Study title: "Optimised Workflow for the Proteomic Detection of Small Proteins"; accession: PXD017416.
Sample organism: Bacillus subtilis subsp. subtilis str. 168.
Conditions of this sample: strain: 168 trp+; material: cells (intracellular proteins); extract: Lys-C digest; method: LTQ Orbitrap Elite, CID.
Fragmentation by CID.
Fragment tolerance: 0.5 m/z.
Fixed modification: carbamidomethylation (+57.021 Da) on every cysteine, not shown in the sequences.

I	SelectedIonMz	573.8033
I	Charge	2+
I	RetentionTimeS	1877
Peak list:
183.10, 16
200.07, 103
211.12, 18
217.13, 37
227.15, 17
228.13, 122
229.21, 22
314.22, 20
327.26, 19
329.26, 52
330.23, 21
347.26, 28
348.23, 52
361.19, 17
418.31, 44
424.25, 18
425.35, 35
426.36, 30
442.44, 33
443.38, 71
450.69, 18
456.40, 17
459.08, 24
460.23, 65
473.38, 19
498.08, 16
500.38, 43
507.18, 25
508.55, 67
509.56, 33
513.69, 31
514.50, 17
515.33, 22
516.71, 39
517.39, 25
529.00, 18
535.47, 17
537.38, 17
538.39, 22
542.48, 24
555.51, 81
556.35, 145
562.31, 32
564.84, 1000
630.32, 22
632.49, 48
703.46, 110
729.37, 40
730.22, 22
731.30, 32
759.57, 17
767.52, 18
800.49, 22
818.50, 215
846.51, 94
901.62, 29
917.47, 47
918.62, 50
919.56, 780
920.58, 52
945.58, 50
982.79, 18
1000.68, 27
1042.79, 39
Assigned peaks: a2 = 200.07, b2-NH3 = 211.12, b2 = 228.13, y3-NH3 = 314.22, b3 = 329.26, y4 = 418.31, y5-NH3 = 500.38, b5 = 515.33, y5 = 517.39, precursor-H2O++ = 564.84, b6 = 630.32, y6 = 632.49, y7 = 703.46, b7 = 729.37, b7 iso1 = 730.22, y8-H2O = 800.49, y8 = 818.50, y9 = 919.56, y9 iso1 = 920.58, b10 = 1000.68
Sequences that fit:
#1 NLTDADVSALK - very strong, 99%
Molecular formula: C48H83N13O19
Calculated mass: 1145.5928 Da
Intensity explained: 64%
Bonds covered: 7 of 10
Source protein: Aminomethyltransferase (gcvT, P54378)
Location: 157-167
Protein's organism: Bacillus subtilis
Order not shown by the fragments: N1-L2, S8-L10